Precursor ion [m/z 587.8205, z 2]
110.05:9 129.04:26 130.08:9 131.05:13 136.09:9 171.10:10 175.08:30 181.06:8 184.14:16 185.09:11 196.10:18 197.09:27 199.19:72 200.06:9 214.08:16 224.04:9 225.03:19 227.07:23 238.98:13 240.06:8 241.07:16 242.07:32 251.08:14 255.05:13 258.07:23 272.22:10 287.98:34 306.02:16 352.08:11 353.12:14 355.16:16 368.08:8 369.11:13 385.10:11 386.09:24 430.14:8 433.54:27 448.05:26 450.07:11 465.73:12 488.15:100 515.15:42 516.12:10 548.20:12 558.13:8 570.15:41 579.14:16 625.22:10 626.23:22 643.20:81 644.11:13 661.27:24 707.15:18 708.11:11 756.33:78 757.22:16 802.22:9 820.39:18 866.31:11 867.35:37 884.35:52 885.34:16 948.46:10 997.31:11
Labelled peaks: 175.08 -> y1, 258.07 -> b2, 272.22 -> y2-H2O, 241.07 -> b2-NH3, 353.12 -> b3-H2O, 626.23 -> b5-H2O, 867.35 -> b7-H2O, 579.14 -> precursor-H2O++
Possible sequences: {"QELIC(cam)KLDR": 0.50, "ALGEC(cam)LIKDR": 0.05}
Another sequence also explains some of the peaks.
Neutral mass: 1173.626 Da

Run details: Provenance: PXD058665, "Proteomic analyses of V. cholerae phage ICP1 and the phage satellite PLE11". Species in the dataset: Vibrio cholerae O1 biovar El Tor str. N16961 and Vibrio phage ICP1_2006_E. Conditions of this sample: strain: ICP1_2006_Dha_E deltaCRISPR deltacas2-3; material: purified ICP1 virions; genotype: PLE-negative host; treatment: infection with ICP1_2006_Dha_E deltaCRISPR deltacas2-3 at MOI 2.5. The protein sample was treated with trypsin for digestion. Fragment spectra were generated by HCD and measured on Orbitrap Fusion Lumos. The fragment scans are low resolution (about ±0.5 m/z).